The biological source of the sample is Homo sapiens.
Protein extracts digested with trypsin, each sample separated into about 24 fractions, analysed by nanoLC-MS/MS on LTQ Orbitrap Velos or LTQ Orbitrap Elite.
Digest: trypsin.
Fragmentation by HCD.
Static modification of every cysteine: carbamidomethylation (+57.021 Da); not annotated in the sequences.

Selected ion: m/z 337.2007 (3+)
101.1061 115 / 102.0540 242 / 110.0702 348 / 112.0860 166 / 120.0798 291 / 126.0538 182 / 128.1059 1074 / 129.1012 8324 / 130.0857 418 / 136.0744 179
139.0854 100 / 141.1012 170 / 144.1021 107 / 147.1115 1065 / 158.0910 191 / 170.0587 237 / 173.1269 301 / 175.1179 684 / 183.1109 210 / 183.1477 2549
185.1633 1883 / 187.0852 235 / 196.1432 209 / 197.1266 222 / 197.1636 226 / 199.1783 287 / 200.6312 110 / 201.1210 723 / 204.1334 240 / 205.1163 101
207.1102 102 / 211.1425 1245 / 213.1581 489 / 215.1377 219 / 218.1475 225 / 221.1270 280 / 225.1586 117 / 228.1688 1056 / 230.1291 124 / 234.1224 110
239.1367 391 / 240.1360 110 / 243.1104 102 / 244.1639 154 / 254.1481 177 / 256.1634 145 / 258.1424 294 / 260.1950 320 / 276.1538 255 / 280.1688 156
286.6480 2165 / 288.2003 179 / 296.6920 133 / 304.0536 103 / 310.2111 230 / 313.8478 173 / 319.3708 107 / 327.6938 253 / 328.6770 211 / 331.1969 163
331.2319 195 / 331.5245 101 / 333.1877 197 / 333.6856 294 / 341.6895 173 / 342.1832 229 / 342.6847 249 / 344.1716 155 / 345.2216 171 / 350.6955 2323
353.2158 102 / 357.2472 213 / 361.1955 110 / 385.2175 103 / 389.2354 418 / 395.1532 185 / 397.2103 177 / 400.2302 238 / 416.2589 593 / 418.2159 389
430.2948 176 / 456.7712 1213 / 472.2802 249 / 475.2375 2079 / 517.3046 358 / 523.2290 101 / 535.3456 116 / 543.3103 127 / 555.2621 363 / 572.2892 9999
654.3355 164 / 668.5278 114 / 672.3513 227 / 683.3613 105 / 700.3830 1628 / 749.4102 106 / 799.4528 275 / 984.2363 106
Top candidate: PLVKPGGWR, very strong
Error: -6.5 ppm; Observed mass: 1008.580 Da; Order not shown by the fragments: none
Fragment matches:
- 101.11: immonium K
- 112.09: immonium R-NH3
- 158.09: y1-NH3
- 175.12: y1
- 183.15: a2
- 185.16: LV-CO internal
- 211.14: b2
- 213.16: LV internal
- 228.17: VK internal
- 286.65: y5++
- 296.69: b6++
- 310.21: b3
- 331.20: precursor-H2O+++
- 331.52: precursor-NH3+++
- 342.18: y6-NH3++
- 344.17: y2-NH3
- 350.70: y6++
- 361.20: y2
- 400.23: y7++
- 418.22: y3
- 456.77: y8++
- 475.24: y4
- 555.26: y5-NH3
- 572.29: y5
- 683.36: y6-NH3
- 700.38: y6
- 799.45: y7